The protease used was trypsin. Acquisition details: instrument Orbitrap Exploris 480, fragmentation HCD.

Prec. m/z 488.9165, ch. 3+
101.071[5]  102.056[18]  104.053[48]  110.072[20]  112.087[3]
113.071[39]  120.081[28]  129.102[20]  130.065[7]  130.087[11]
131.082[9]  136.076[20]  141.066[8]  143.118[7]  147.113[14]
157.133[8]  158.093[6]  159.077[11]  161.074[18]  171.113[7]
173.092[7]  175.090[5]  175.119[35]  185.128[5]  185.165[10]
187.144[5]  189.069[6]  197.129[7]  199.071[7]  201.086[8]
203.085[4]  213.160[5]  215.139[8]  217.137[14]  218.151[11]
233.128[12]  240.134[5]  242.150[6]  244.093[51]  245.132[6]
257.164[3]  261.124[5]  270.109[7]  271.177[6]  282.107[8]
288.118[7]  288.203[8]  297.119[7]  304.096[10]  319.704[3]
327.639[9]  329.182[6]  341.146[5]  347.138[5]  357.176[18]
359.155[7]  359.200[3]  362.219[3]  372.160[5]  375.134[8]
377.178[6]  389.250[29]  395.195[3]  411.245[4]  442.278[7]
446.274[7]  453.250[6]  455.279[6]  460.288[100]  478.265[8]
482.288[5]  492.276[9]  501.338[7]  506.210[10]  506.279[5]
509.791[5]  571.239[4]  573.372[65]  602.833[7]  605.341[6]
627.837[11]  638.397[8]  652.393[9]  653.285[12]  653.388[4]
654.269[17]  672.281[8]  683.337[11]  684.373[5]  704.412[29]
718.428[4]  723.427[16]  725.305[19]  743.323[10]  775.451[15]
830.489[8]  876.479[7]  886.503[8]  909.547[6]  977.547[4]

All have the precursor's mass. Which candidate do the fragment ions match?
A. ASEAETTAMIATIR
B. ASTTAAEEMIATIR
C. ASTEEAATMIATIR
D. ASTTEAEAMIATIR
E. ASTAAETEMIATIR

Choice A, ASEAETTAMIATIR.

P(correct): 0.99
Annotation:
* 102.056 = E immonium
* 104.053 = M immonium
* 112.087 = R-NH3 immonium
* 131.082 = a2+
* 141.066 = b2-H2O+
* 158.093 = y1-NH3+
* 159.077 = b2+
* 175.119 = y1+
* 270.109 = b3-H2O+
* 271.177 = y2-NH3+
* 288.118 = b3+
* 288.203 = y2+
* 341.146 = b4-H2O+
* 359.155 = b4+
* 389.250 = y3+
* 442.278 = y4-H2O+
* 460.288 = y4+
* 571.239 = b6-H2O+
* 573.372 = y5+
* 672.281 = b7-H2O+
* 704.412 = y6+
* 743.323 = b8-H2O+
* 775.451 = y7+
* 977.547 = y9+